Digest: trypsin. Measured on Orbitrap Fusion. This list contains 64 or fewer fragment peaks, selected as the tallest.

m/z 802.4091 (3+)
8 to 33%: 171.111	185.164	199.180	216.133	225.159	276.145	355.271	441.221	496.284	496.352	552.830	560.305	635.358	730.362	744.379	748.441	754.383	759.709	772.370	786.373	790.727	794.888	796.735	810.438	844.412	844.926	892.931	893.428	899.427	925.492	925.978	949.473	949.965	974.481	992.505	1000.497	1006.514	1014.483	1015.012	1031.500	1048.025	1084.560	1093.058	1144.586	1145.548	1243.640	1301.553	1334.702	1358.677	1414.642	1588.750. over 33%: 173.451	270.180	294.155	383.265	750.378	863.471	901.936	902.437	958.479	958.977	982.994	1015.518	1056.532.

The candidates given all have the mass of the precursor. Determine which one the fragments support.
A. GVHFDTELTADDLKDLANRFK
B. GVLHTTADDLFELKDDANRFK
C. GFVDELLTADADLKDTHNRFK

A
Matched b and y ions stand at 15 for A, 5 for B and 2 for C.

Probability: 0.99
Peaks accounted for: 276.15 -> b3-H2O+ | 294.16 -> b3+ | 441.22 -> b4+ | 496.28 -> y8++ | 552.83 -> y9++ | 635.36 -> y5+ | 748.44 -> y6+ | 750.38 -> y19+++ | 796.74 -> parent-NH3+++ | 810.44 -> y14++ | 863.47 -> y7+ | 899.43 -> b8+ | 925.49 -> y16++ | 974.48 -> y17-NH3++ | 982.99 -> y17++ | 1048.03 -> b19-NH3++ | 1056.53 -> b19++ | 1301.55 -> b12+ | 1334.70 -> y11+ | 1414.64 -> b13+